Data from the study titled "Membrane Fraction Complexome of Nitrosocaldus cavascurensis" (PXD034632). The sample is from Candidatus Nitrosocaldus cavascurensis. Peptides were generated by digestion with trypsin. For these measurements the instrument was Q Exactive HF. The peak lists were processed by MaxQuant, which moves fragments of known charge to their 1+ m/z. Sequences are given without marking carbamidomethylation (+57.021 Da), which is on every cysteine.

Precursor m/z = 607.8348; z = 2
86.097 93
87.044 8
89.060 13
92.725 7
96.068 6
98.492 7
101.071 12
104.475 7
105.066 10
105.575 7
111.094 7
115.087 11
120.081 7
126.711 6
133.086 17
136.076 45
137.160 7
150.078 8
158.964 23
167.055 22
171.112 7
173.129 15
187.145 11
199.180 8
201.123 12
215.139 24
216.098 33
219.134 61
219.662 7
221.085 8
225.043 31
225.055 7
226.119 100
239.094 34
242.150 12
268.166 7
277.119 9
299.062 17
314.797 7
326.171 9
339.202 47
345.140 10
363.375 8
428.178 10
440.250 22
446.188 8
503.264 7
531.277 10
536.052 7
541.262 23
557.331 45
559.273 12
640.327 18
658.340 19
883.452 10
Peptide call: SQETLVPQITV
Posterior probability: 0.99
Other contenders: none in contention
Mods: none | Calculated mass: 1213.6554 Da | Precursor error: -0.3 ppm | Bond coverage: 7 of 10 | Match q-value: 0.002 | Organism: Candidatus Nitrosocaldus | Precursor neutral mass: 1213.655 Da
Fragment assignments: imm. L/I = 86.097, imm. Q = 101.071, y2-H2O = 201.123, b2 = 216.098, y2 = 219.134, internal PQI = 339.202, b3 = 345.140, b4-H2O = 428.178, internal PQIT = 440.250, b4 = 446.188, a5 = 531.277, b5-H2O = 541.262, y5 = 557.331, b5 = 559.273, b6-H2O = 640.327, b6 = 658.340, b8 = 883.452